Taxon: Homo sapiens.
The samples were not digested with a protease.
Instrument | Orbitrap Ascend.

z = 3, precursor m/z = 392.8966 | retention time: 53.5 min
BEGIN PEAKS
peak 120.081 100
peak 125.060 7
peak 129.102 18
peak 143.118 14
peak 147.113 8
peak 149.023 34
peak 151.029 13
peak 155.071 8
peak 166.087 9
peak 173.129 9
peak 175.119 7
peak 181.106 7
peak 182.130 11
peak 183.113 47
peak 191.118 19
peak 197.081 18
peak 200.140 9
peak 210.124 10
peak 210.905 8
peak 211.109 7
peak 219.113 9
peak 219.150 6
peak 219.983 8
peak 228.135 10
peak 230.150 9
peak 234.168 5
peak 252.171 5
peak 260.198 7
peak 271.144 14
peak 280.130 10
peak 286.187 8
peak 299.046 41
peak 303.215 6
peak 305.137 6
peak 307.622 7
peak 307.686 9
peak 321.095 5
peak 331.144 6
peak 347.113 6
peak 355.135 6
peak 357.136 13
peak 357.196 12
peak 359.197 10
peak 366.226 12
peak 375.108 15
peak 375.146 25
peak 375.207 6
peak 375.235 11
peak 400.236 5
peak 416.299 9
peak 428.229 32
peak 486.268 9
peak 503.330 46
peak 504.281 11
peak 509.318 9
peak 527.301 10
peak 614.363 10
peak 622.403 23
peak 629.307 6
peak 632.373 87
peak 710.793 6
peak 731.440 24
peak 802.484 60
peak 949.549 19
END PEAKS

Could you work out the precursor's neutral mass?
It comes to 1175.668 Da, via (m/z − 1.00728) × 3.

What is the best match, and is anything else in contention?
QVFAVESIRK
P(correct): 99%
Next best: none

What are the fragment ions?
ion	m/z
imm(F)	120.081
y1-18	129.102
y1	147.113
internal-FA-28	191.118
a2	200.140
b2-18	210.124
b2-17	211.109
internal-FA	219.113
b2	228.135
y4^2	252.171
y2-17	286.187
y2	303.215
y5-18^2	307.686
b3-18	357.196
y6^2	366.226
b3	375.207
y3	416.299
b4-18	428.229
internal-ESIR	486.268
y4	503.330
b5-18	527.301
y5-18	614.363
y5	632.373
y6	731.440
y7	802.484
y8	949.549

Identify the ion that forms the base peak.
Ion: imm(F). m/z: 120.081. Corresponds to the immonium ion of phenylalanine.

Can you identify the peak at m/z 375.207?
Peak m/z 375.207 -> b3: the first 3 residues (QVF), charge 1+.

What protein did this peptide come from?
Chromobox protein homolog 7 (CBX7, O95931), residues 9 to 18.